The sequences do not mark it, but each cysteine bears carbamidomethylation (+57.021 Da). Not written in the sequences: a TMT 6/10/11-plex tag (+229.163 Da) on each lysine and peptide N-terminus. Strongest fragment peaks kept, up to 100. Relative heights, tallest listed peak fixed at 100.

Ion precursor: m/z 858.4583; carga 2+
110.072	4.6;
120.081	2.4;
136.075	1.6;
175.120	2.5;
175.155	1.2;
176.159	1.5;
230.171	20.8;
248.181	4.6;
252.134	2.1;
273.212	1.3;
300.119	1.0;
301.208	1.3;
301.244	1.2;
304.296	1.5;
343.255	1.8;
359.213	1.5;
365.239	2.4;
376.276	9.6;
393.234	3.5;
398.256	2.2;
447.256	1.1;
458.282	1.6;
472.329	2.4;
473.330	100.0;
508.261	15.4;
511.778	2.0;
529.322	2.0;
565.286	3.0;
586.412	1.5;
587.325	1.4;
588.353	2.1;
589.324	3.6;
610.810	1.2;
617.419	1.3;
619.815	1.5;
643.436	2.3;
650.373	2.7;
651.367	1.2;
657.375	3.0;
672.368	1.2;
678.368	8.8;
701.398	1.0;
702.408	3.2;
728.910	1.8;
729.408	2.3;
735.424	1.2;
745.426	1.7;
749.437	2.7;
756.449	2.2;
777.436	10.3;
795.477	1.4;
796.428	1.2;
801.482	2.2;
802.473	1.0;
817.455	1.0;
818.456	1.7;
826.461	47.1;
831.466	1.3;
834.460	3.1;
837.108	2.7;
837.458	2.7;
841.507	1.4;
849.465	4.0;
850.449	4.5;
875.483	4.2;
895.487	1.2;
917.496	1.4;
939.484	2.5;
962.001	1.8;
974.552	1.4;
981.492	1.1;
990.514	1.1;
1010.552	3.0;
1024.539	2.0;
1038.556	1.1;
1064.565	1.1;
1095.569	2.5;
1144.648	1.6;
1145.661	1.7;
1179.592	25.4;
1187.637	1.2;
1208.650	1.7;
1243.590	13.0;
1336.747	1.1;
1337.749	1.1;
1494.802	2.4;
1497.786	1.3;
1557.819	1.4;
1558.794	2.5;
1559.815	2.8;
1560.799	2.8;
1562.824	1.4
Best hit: YDGLVGM[Oxidation]FDPK (0.99)
PTMs: oxidation on M7
Chemical formula: C73[13C]8H124N14[15N]2O22S
Calculated mass: 1714.9006 Da
Precursor mass error: +0.8 ppm
Matched intensity: 70%
Bonds covered: 10 of 10
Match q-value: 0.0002
Protein's organism: Rattus norvegicus
Measured neutral mass: 1714.902 Da
Identified fragments:
y_2 473.330
precursor-64^2 826.461
b_9-64 1179.592
cleaved tag 230.171
b_2 508.261
b_9 1243.590
b_5 777.436
y_1 376.276
b_4 678.368
y_6-64 875.483
b_1 393.234
b_6 834.460
b_3 565.286
a_4 650.373
a_5 749.437
y_6 939.484
a_1 365.239
Imm-F 120.081
y_3 588.353
y_9 1208.650
Imm-Y 136.075
b_7-64 917.496
y_7-64 974.552
y_4 735.424
b_8-64 1064.565
y_7 1038.556
b_7 981.492

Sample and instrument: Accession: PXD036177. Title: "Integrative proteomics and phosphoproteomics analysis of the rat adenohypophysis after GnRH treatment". Sample: Rattus norvegicus. Conditions of this sample: material: adenohypophysis; multiplexed conditions: negative control and GnRH (gonadorelin) treated. Proteolysis: trypsin. MS2 spectra: HCD, acquired on Q Exactive HF.